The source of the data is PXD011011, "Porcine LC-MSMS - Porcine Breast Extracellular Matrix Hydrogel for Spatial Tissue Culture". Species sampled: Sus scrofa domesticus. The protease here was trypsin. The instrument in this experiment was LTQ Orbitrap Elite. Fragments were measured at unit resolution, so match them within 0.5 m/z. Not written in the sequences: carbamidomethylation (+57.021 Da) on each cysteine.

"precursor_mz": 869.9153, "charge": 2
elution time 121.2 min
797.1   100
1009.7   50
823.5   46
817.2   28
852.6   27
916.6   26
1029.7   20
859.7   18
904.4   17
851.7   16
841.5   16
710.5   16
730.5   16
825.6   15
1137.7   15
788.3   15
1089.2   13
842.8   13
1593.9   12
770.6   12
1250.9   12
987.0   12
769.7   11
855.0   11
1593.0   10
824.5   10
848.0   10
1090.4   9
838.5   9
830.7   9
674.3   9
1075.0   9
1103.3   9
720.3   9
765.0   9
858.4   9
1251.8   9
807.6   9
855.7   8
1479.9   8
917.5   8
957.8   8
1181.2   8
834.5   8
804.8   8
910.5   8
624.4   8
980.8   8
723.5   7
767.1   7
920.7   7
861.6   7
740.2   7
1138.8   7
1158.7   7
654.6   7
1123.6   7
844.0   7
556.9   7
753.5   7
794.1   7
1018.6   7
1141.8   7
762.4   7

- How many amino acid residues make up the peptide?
  16 amino acid residues.

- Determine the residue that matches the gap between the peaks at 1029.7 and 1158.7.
  That is a gap of 129.0, so it matches glutamate (E) (residue mass 129.0).

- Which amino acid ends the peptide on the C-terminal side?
  That is glutamine (Q).

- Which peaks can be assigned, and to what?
  730.5: y(6)
859.7: y(7) +E
916.6: y(8) +G
1029.7: y(9) +L
1158.7: y(10) +E
710.5: b(7)
823.5: b(8) +L
1009.7: b(10) +GE
1137.7: b(11) +Q
1250.9: b(12) +I
1479.9: b(14) +DN
1593.0: b(15) +L
797.1: b(15)++
1141.8: y(10)-NH3
852.6: a(9)
824.5: b(8) isotope
917.5: y(8) isotope
1138.8: b(11) isotope
1251.8: b(12) isotope

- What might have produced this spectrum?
  HADSVAELGEQIDNLQ
Probability correct: 0.99

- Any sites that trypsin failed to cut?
  No.

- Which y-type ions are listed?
  y6, y7, y8, y9 and y10.

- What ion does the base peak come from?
  The peak at m/z 797.1 is assigned to b(15)++, which represents the first 15 residues (HADSVAELGEQIDNL), charge 2+.

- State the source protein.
  Myosin-2 (MYH2, Q9TV63), residues 1200 to 1215 (other genes whose proteins hold it: 42).